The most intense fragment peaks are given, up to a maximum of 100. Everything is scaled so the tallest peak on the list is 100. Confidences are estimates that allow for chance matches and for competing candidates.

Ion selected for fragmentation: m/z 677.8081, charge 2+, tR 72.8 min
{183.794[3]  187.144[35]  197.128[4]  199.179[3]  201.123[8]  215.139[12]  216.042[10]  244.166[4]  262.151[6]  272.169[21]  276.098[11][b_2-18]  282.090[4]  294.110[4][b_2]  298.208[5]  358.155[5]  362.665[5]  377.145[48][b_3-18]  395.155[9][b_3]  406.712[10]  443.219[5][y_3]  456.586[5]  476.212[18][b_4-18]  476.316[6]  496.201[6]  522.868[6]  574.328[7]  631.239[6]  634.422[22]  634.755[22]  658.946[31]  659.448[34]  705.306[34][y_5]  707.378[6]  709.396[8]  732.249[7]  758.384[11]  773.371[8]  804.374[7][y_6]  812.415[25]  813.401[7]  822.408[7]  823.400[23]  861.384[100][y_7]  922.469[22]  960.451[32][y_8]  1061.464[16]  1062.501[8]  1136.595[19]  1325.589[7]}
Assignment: [+43.0058]-SYTVGVMMMHR [99%]
PTMs: carbamylation on the N-terminus
Molecular formula: C56H91N17O16S3
Calculated mass: 1353.5992 Da
Precursor mass error: +1.8 ppm
Share of listed intensity explained: 37%
Cleavages seen: 6 of 10
Protein: Serpin H1 (SERPINH1, P50454)
Taxon: Homo sapiens
Order taken from the database: S1-Y2, M9-R11

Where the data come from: This one is from Homo sapiens. Sample details: strain: U87 glioma cell line; genotype: wild type (parental, without EGFRvIII); treatment: erlotinib; extract: phosphotyrosine immunoprecipitation. Enzyme used for proteolysis: trypsin. MS2 fragmentation method: HCD.